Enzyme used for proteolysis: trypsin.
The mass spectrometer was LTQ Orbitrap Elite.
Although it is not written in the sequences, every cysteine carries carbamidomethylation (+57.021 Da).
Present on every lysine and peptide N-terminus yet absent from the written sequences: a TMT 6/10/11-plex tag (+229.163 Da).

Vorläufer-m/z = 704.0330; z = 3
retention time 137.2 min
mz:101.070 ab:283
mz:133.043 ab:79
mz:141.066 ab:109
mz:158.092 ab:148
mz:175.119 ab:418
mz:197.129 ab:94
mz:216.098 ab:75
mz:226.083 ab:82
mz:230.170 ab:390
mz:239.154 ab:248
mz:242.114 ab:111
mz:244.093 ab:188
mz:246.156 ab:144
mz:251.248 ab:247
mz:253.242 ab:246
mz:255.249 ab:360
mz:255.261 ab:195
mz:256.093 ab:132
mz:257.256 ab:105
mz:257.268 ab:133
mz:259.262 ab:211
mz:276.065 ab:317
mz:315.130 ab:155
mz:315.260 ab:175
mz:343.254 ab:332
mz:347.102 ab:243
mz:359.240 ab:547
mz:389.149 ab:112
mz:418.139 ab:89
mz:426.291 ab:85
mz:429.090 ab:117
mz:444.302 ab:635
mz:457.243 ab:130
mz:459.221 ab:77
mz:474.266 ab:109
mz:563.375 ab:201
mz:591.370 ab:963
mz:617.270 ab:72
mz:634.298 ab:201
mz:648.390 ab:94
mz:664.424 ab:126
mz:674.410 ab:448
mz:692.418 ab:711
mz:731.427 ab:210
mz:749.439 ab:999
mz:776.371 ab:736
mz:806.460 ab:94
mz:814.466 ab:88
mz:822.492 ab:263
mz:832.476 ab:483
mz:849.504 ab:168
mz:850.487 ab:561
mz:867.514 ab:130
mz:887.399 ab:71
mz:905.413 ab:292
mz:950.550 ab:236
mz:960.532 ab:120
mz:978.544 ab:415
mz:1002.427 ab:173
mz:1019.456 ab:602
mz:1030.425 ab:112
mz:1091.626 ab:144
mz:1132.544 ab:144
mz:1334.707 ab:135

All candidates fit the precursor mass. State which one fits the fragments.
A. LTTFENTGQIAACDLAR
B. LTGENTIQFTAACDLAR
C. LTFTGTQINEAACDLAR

The answer is LTFTGTQINEAACDLAR, option C. Match counts for b and y ions: 10 for A, 9 for B and 18 for C.

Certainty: 0.99
Interpreted peaks:
749.439	b5
591.370	b3
776.371	y7
692.418	b4
444.302	b2
1019.456	y9
850.487	b6
359.240	y3
832.476	b6-H2O
674.410	b4-H2O
175.119	y1
978.544	b7
230.170	intact tag
343.254	b1
276.065	int. CD
905.413	y8
101.070	Q immonium
822.492	a6
347.102	int. ACD
950.550	a7
731.427	b5-H2O
634.298	y5
563.375	a3
244.093	int. NE
315.260	a1
1002.427	y9-NH3
315.130	int. NEA
158.092	y1-NH3
246.156	y2
1132.544	y10
1091.626	b8
1334.707	b10
457.243	y4-NH3
664.424	a4
960.532	b7-H2O
389.149	int. CDL
474.266	y4
418.139	int. AACD
426.291	b2-H2O
226.083	int. NE-H2O
133.043	C(cam) immonium
216.098	int. NE-CO
617.270	y5-NH3
887.399	y8-H2O